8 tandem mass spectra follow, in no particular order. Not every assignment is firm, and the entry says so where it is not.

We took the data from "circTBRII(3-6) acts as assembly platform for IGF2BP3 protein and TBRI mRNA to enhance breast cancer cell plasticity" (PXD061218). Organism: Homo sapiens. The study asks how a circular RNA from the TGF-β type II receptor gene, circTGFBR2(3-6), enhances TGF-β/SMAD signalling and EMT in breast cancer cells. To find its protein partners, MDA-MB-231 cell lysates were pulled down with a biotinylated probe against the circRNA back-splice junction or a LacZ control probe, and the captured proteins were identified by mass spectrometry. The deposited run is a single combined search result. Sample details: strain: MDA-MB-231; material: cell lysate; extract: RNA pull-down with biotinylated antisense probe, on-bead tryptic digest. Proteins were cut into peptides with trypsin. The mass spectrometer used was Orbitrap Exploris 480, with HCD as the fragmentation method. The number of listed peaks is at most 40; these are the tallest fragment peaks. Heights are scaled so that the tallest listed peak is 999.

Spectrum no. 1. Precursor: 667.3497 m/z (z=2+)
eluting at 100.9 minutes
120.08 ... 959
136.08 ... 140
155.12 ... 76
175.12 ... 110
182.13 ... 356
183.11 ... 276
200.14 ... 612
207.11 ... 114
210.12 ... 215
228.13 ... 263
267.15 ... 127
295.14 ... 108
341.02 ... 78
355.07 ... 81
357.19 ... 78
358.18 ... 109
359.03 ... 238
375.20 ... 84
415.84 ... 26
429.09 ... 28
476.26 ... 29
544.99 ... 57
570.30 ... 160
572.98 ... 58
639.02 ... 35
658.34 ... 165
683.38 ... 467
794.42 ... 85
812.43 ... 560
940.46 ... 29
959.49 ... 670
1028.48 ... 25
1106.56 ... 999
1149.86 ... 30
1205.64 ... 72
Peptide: QVFFELN[-17.0265]GQLR
Reliability: weak, 45%
Next best: QVFFELNGQ[-17.0265]LR (very weak, 25%)
Observed mass: 1332.685 Da
Peak identities under the best match: y1 = 175.12, y5 = 570.30, y6 = 683.38, y7 = 812.43, y8 = 959.49, y9 = 1106.56, y10 = 1205.64, b2 = 228.13, b3 = 375.20, y7-18 = 794.42, b2-18 = 210.12, b3-18 = 357.19, b3-17 = 358.18, b9-18 = 1028.48, a2 = 200.14, precursor-18^2+ = 658.34, int(FF-28) = 267.15, int(FF) = 295.14, imm. F = 120.08

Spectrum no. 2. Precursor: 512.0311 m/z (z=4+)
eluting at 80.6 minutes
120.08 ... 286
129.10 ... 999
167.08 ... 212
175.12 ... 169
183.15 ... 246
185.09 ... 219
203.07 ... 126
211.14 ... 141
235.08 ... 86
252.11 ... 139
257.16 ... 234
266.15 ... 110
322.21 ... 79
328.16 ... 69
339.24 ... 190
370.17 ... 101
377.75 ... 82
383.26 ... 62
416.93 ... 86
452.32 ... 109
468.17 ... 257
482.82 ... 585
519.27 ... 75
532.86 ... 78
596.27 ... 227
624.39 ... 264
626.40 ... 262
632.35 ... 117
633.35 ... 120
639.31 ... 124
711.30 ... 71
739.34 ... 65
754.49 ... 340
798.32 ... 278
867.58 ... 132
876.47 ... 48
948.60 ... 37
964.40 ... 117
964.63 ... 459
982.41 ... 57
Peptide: SDKPN[-17.0265]ASDPSVPLKIPLQR
Reliability: moderate, 70%
Observed mass: 2044.095 Da
Peak identities: y1 = 175.12, y4^2+ = 257.16, y5 = 626.40, y6 = 754.49, y6^2+ = 377.75, y7 = 867.58, y8 = 964.63, y8^2+ = 482.82, y8^3+ = 322.21, y11^2+ = 624.39, b2 = 203.07, b6 = 596.27, b8 = 798.32, b10 = 982.41, b10-18 = 964.40, int(PS-18) = 167.08, int(PL-28) = 183.15, int(PS) = 185.09, int(PL) = 211.14, int(PLK) = 339.24, int(PLKI) = 452.32, int(PN[-17.0265]ASD) = 468.17

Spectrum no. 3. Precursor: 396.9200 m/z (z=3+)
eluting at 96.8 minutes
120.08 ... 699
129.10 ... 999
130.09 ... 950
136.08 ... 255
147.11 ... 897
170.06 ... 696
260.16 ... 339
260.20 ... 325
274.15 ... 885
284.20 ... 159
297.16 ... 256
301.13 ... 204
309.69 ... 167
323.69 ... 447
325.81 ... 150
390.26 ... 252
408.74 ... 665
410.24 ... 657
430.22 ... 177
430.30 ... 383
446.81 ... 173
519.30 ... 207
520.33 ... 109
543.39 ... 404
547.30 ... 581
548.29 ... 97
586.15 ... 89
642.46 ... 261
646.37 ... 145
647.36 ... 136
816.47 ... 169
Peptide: QS[-18.0106]VLHVLGILK
Reliability: strong, 85%
Theoretical neutral mass: 1187.7390 Da | Observed mass: 1187.738 Da
Peak identities: y1 = 147.11, y2 = 260.20, y4 = 430.30, y5 = 543.39, y6 = 642.46, y7^2+ = 390.26, y8^2+ = 446.81, b3 = 297.16, b4 = 410.24, b5 = 547.30, b5^2+ = 274.15, b6 = 646.37, b6^2+ = 323.69, b8 = 816.47, b8^2+ = 408.74, y1-18 = 129.10, y1-17 = 130.09, a5 = 519.30, int(LGI) = 284.20

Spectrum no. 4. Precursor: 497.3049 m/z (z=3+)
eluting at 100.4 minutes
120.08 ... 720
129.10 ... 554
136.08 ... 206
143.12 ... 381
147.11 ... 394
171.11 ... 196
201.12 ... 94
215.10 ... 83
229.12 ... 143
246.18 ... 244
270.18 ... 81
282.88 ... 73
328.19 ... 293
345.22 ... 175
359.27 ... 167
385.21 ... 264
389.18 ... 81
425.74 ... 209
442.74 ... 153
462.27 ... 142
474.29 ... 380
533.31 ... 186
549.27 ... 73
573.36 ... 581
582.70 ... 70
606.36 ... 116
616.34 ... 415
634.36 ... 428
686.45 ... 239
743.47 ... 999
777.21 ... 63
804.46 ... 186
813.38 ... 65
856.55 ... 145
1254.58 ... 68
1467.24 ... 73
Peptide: KVFSATLGLVDIVK
Reliability: very strong, 99%
Theoretical neutral mass: 1488.8916 Da | Observed mass: 1488.893 Da
Peak identities: y1 = 147.11, y2 = 246.18, y3 = 359.27, y4 = 474.29, y5 = 573.36, y6 = 686.45, y7 = 743.47, y8 = 856.55, b4 = 462.27, b5 = 533.31, b6 = 634.36, b8 = 804.46, y1-18 = 129.10, b6-18 = 616.34, a6 = 606.36, int(LG-28) = 143.12, int(LG) = 171.11, int(DI-28) = 201.12, int(VD) = 215.10, int(DI) = 229.12, int(GLV) = 270.18, int(LVD) = 328.19, int(GLVD) = 385.21, imm. F = 120.08

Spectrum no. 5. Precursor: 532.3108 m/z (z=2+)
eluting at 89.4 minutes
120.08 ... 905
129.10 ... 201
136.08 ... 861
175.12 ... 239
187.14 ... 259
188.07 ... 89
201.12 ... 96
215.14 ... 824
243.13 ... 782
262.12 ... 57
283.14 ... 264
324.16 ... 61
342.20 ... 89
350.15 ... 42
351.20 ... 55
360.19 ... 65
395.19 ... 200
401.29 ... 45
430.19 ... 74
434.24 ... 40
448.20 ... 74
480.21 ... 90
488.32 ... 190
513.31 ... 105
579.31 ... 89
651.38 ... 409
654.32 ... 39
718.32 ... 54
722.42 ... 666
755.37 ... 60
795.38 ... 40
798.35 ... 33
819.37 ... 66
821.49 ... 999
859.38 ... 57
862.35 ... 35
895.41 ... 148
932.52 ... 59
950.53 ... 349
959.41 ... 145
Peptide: IEVAYSLLR
Reliability: very strong, 99%
Theoretical neutral mass: 1062.6073 Da | Observed mass: 1062.607 Da
Peak identities: y1 = 175.12, y3 = 401.29, y4 = 488.32, y5 = 651.38, y6 = 722.42, y7 = 821.49, y8 = 950.53, b2 = 243.13, b3 = 342.20, y8-18 = 932.52, a2 = 215.14, int(SL) = 201.12, imm. Y = 136.08

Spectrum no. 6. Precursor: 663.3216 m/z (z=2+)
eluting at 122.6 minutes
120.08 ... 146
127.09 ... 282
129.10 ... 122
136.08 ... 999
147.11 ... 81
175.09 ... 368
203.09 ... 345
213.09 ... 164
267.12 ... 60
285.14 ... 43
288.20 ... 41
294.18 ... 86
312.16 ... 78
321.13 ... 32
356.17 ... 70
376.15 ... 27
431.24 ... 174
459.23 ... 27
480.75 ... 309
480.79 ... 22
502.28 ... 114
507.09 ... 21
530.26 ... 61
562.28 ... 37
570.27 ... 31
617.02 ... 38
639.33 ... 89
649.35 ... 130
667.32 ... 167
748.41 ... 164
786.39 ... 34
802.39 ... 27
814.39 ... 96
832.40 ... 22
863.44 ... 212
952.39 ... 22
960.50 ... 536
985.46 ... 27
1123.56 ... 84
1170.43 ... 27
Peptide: AMYPDVFAHFK
Reliability: very strong, 99%
Theoretical neutral mass: 1324.6274 Da | Observed mass: 1324.629 Da
Peak identities: y1 = 147.11, y2 = 294.18, y3 = 431.24, y4 = 502.28, y5 = 649.35, y6 = 748.41, y7 = 863.44, y8 = 960.50, y8^2+ = 480.75, y9 = 1123.56, y9^2+ = 562.28, b2 = 203.09, y1-18 = 129.10, a2 = 175.09, int(PD) = 213.09, int(HF) = 285.14, int(PDV) = 312.16, int(FAH) = 356.17, int(YPD) = 376.15, int(PDVF) = 459.23, int(PDVFA) = 530.26, int(PDVFAH) = 667.32, imm. F = 120.08, imm. Y = 136.08

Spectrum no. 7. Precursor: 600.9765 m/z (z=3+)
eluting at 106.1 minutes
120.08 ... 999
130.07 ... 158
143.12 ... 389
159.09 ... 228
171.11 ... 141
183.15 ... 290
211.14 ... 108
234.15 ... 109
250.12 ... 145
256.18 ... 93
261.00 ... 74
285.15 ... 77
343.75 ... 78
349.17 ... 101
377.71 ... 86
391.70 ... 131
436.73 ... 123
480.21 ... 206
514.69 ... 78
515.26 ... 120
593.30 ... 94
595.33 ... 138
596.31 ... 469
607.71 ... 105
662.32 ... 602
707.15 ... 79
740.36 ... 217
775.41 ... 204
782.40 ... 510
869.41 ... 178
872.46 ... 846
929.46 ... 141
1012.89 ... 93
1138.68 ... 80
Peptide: RVPQN[+0.9840]WFPIFNPER
Reliability: strong, 90%
Next best: RVPQ[+0.9840]NWFPIFNPER (very weak, 10%)
Theoretical neutral mass: 1799.9107 Da | Observed mass: 1799.908 Da
Peak identities under the best match: y4 = 515.26, y5 = 662.32, y6 = 775.41, y7 = 872.46, y7^2+ = 436.73, b2 = 256.18, b5 = 596.31, b6 = 782.40, b6^2+ = 391.70, b7 = 929.46, b2-17^2+ = 120.08, int(PI-28) = 183.15, int(PI) = 211.14, imm. W = 159.09

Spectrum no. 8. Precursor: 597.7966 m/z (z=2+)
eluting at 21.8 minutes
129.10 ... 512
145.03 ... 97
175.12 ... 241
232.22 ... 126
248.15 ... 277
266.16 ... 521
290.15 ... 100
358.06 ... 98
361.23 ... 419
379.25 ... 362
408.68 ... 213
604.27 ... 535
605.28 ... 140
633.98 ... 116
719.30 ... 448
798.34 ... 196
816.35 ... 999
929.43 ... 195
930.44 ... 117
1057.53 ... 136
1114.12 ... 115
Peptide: HKLPN[+0.9840]QGEDR
Reliability: strong, 95%
Theoretical neutral mass: 1193.5789 Da | Observed mass: 1193.579 Da
Peak identities: y1 = 175.12, y2 = 290.15, y5 = 604.27, y6 = 719.30, y7 = 816.35, y7^2+ = 408.68, y8 = 929.43, y9 = 1057.53, b2 = 266.16, b3 = 379.25, y7-18 = 798.34, b2-18 = 248.15, b3-18 = 361.23